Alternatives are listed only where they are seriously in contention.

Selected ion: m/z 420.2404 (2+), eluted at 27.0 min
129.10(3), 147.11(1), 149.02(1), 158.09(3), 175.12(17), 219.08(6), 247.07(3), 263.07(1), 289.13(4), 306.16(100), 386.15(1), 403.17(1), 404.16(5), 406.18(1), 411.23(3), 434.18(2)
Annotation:
y1-H2O	129.10
parent-H2O^2+	411.23
b4-H2O	434.18
y1	147.11
Sequences that fit:
1) ENAHLKK, low, 60%
Precursor neutral mass: 838.466 Da

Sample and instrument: Conditions of this sample: organism: Saccharomyces cerevisiae. The protease used was trypsin. Precursor fragmentation: HCD.